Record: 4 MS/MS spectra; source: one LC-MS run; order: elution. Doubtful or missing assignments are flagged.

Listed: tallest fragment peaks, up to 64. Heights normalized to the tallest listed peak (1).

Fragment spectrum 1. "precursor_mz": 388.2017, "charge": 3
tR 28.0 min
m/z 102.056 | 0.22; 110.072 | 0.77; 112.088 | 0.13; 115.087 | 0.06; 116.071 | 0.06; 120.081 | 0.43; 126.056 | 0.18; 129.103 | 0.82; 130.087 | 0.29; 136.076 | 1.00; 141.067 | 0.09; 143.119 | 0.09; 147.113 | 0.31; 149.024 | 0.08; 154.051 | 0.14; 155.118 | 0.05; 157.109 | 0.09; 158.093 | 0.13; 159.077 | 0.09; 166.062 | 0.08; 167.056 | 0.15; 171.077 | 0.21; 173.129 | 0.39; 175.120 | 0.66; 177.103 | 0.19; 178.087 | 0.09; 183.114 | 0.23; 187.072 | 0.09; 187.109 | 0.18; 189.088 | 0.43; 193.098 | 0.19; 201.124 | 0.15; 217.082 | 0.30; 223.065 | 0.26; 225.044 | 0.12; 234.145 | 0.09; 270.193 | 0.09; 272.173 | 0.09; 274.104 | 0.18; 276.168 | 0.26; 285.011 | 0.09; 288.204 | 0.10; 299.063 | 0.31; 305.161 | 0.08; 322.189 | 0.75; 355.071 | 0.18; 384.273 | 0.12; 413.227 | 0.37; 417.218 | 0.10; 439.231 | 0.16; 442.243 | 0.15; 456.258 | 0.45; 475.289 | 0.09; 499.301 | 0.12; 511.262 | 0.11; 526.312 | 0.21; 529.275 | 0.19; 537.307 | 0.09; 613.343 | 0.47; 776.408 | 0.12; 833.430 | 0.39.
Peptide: LSEGYSIHTR
Chance of being right: 0.99
Elemental formula: C50H79N15O17
Marked peaks:
m/z 102.056 | 0.22 immonium E; 110.072 | 0.77 immonium H; 112.088 | 0.13 immonium R-NH3; 115.087 | 0.06 none; 116.071 | 0.06 none; 120.081 | 0.43 none; 126.056 | 0.18 none; 129.103 | 0.82 none; 130.087 | 0.29 none; 136.076 | 1.00 immonium Y; 141.067 | 0.09 none; 143.119 | 0.09 none; 147.113 | 0.31 none; 149.024 | 0.08 none; 154.051 | 0.14 none; 155.118 | 0.05 none; 157.109 | 0.09 y1-H2O; 158.093 | 0.13 y1-NH3; 159.077 | 0.09 none; 166.062 | 0.08 none; 167.056 | 0.15 none; 171.077 | 0.21 none; 173.129 | 0.39 a2; 175.120 | 0.66 y1; 177.103 | 0.19 none; 178.087 | 0.09 none; 183.114 | 0.23 b2-H2O; 187.072 | 0.09 none; 187.109 | 0.18 none; 189.088 | 0.43 none; 193.098 | 0.19 none; 201.124 | 0.15 b2; 217.082 | 0.30 none; 223.065 | 0.26 none; 225.044 | 0.12 none; 234.145 | 0.09 none; 270.193 | 0.09 none; 272.173 | 0.09 none; 274.104 | 0.18 int(SEG); 276.168 | 0.26 y2; 285.011 | 0.09 none; 288.204 | 0.10 none; 299.063 | 0.31 none; 305.161 | 0.08 none; 322.189 | 0.75 none; 355.071 | 0.18 none; 384.273 | 0.12 none; 413.227 | 0.37 y3; 417.218 | 0.10 y7 2+; 439.231 | 0.16 int(SIHT); 442.243 | 0.15 none; 456.258 | 0.45 none; 475.289 | 0.09 none; 499.301 | 0.12 none; 511.262 | 0.11 none; 526.312 | 0.21 y4; 529.275 | 0.19 none; 537.307 | 0.09 none; 613.343 | 0.47 y5; 776.408 | 0.12 y6; 833.430 | 0.39 y7.

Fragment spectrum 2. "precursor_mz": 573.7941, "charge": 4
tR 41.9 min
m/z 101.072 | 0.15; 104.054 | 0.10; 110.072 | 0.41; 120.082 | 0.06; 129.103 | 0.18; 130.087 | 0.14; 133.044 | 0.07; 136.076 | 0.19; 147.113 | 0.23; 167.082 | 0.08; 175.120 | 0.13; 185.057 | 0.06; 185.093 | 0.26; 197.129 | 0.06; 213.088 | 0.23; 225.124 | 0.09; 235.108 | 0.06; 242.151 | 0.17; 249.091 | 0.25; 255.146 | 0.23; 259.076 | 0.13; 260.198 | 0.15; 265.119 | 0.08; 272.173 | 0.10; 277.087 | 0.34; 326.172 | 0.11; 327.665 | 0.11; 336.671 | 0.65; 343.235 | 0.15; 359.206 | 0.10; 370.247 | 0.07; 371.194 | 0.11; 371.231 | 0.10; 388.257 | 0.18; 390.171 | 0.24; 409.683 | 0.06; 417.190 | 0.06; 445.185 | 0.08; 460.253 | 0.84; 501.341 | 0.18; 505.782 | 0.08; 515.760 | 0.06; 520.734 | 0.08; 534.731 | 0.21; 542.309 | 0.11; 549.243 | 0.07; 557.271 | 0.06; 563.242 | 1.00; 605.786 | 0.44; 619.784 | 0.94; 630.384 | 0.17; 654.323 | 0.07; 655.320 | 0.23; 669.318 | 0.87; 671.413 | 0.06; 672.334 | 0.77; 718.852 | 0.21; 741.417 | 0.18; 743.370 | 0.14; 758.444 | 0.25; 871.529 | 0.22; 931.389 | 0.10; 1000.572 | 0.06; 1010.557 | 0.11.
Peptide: SGYHQAASEHGLVVIAPDTSPR
Chance of being right: 0.99
Elemental formula: C99H154N30O33
Marked peaks:
m/z 101.072 | 0.15 immonium Q; 104.054 | 0.10 none; 110.072 | 0.41 immonium H; 120.082 | 0.06 none; 129.103 | 0.18 none; 130.087 | 0.14 none; 133.044 | 0.07 none; 136.076 | 0.19 immonium Y; 147.113 | 0.23 none; 167.082 | 0.08 int(SP-H2O); 175.120 | 0.13 y1; 185.057 | 0.06 none; 185.093 | 0.26 int(SP); 197.129 | 0.06 none; 213.088 | 0.23 int(PD); 225.124 | 0.09 none; 235.108 | 0.06 none; 242.151 | 0.17 none; 249.091 | 0.25 none; 255.146 | 0.23 y2-NH3; 259.076 | 0.13 none; 260.198 | 0.15 none; 265.119 | 0.08 none; 272.173 | 0.10 y2; 277.087 | 0.34 none; 326.172 | 0.11 none; 327.665 | 0.11 y6-H2O 2+; 336.671 | 0.65 y6 2+; 343.235 | 0.15 none; 359.206 | 0.10 y3; 370.247 | 0.07 none; 371.194 | 0.11 none; 371.231 | 0.10 none; 388.257 | 0.18 none; 390.171 | 0.24 none; 409.683 | 0.06 none; 417.190 | 0.06 a4; 445.185 | 0.08 b4; 460.253 | 0.84 y4; 501.341 | 0.18 none; 505.782 | 0.08 none; 515.760 | 0.06 none; 520.734 | 0.08 none; 534.731 | 0.21 b10 2+; 542.309 | 0.11 none; 549.243 | 0.07 none; 557.271 | 0.06 y5-H2O; 563.242 | 1.00 b11 2+; 605.786 | 0.44 none; 619.784 | 0.94 b12 2+; 630.384 | 0.17 none; 654.323 | 0.07 y6-H2O; 655.320 | 0.23 none; 669.318 | 0.87 b13 2+; 671.413 | 0.06 none; 672.334 | 0.77 y6; 718.852 | 0.21 b14 2+; 741.417 | 0.18 none; 743.370 | 0.14 y7; 758.444 | 0.25 none; 871.529 | 0.22 none; 931.389 | 0.10 b9; 1000.572 | 0.06 none; 1010.557 | 0.11 none.
Looks chimeric with: M[Oxidation]ELQEIQLK/2 at m/z 574.31, with 147.113 y1, 260.198 y2, 277.087 b2, 388.257 y3, 390.171 b3, 501.341 y4, 630.384 y5, 758.444 y6, 871.529 y7, 1000.572 y8

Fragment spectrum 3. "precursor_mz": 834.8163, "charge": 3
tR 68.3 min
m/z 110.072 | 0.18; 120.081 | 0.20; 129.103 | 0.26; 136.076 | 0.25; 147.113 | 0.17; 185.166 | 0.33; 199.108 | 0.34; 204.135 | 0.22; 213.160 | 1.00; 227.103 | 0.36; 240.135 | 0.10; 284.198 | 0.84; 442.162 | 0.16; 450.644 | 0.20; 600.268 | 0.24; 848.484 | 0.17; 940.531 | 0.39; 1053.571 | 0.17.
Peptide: VLALPEPSPAAPTLRSELELTLGK
Chance of being right: 0.90
Elemental formula: C113H192N28O35
Marked peaks:
m/z 110.072 | 0.18 none; 120.081 | 0.20 none; 129.103 | 0.26 y1-H2O; 136.076 | 0.25 none; 147.113 | 0.17 y1; 185.166 | 0.33 a2; 199.108 | 0.34 int(PT); 204.135 | 0.22 y2; 213.160 | 1.00 b2; 227.103 | 0.36 int(PE); 240.135 | 0.10 int(PAA); 284.198 | 0.84 b3; 442.162 | 0.16 none; 450.644 | 0.20 none; 600.268 | 0.24 none; 848.484 | 0.17 y16 2+; 940.531 | 0.39 y18 2+; 1053.571 | 0.17 y20 2+.

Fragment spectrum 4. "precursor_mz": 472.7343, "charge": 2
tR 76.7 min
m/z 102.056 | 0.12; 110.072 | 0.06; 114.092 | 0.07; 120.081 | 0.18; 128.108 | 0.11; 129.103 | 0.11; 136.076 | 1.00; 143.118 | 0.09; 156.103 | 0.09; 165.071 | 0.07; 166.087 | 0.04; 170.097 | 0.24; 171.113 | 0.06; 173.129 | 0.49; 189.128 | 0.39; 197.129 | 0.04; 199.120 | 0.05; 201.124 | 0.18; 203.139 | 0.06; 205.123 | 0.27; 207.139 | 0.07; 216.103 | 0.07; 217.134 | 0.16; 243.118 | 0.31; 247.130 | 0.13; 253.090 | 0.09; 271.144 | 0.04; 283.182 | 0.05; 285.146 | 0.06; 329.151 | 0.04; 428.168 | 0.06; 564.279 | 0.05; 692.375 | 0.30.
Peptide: no confident match

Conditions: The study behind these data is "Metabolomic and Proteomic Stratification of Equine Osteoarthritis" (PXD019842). Taxon: Equus caballus. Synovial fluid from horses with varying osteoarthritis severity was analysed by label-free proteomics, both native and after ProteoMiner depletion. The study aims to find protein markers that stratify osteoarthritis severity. Conditions of this sample: material: synovial fluid; extract: ProteoMiner depleted. The sample was digested using trypsin. Instrument: Q Exactive.